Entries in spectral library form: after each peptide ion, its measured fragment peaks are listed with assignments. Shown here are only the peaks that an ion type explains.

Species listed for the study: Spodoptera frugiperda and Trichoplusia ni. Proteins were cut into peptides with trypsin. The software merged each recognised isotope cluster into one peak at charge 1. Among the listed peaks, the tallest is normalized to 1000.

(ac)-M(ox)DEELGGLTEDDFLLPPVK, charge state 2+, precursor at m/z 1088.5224
	129.102|16 = y1-18
	130.086|20 = y1-17
	147.113|46 = y1
	169.133|16 = internal PV-28
	190.053|179 = b1
	195.113|22 = internal PP
	197.128|23 = internal PV
	215.139|28 = internal LT
	217.082|26 = internal DE-28
	241.082|16 = b2-64
	245.077|160 = internal DE
	246.181|16 = y2
	259.093|29 = internal EE
	294.181|64 = internal PPV
	305.080|97 = b2
	343.234|135 = y3
	356.109|62 = internal DEE-18
	372.176|10 = internal EEL
	374.119|287 = internal DEE
	376.186|10 = internal DFL
	378.129|12 = internal DDF
	406.128|19 = a3
	422.276|61 = y4-18
	434.122|108 = b3
	440.287|1000 = y4
	461.155|12 = internal TEDD
	487.203|29 = internal DEEL
	499.165|15 = b4-64
	545.155|46 = b4-18
	553.370|42 = y5
	563.165|137 = b4
	658.239|29 = b5-18
	676.250|49 = b5
	733.268|45 = b6
	790.290|59 = b7
	813.523|15 = y7
	1273.665|43 = y11
	1500.800|17 = y14
Estimated probability: 0.99

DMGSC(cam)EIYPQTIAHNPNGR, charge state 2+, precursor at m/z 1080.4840
	133.043|31 = imm C(cam)
	212.103|32 = internal NP
	219.080|39 = a2
	226.118|37 = internal PQ
	230.113|42 = internal QT
	247.075|53 = b2
	248.070|33 = internal SC(cam)
	290.080|100 = internal C(cam)E
	304.094|62 = b3
	377.112|43 = internal SC(cam)E
	391.127|46 = b4
	403.165|67 = internal C(cam)EI
	434.134|54 = internal GSC(cam)E
	443.236|299 = y4
	533.146|30 = b5-18
	540.252|34 = y5-17
	557.279|162 = y5
	680.199|109 = b6
	694.338|130 = y6
	765.379|188 = y7
	775.270|28 = b7-18
	793.282|61 = b7
	878.458|73 = y8
	979.505|92 = y9
	1107.568|39 = y10
	1187.594|90 = y11-17
	1204.618|1000 = y11
	1349.664|54 = y12-18
	1367.681|379 = y12
	1480.764|73 = y13
Estimated probability: 0.99

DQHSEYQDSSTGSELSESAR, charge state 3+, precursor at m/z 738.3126
	110.072|373 = imm H
	136.076|474 = imm Y
	157.061|69 = internal SS-18
	158.092|82 = y1-17
	159.077|95 = internal TG
	171.076|137 = internal ST-18
	175.071|67 = internal SS
	175.119|338 = y1
	189.087|95 = internal ST
	199.071|98 = internal SE-18
	203.066|89 = internal DS
	217.082|160 = internal SE
	225.098|94 = internal HS
	227.066|93 = b2-17
	244.092|172 = b2
	246.156|86 = y2
	292.130|97 = internal YQ
	333.188|347 = y3
	363.140|91 = b3-18
	407.153|79 = internal YQD
	444.678|107 = b7^2
	462.231|243 = y4
	468.183|167 = b4
	549.263|1000 = y5
	579.215|248 = b5-18
	597.227|423 = b5
	662.347|830 = y6
	732.296|239 = a6
	742.273|110 = b6-18
	760.289|452 = b6
	773.383|59 = y7-18
	791.389|393 = y7
	878.420|454 = y8
	888.348|272 = b7
	917.432|145 = y9-18
	935.443|907 = y9
	986.354|128 = b8-17
	1003.373|398 = b8
	1018.484|69 = y10-18
	1036.492|344 = y10
	1072.389|82 = b9-18
	1090.404|200 = b9
	1105.505|57 = y11-18
	1123.528|187 = y11
	1159.425|92 = b10-18
Estimated probability: 0.99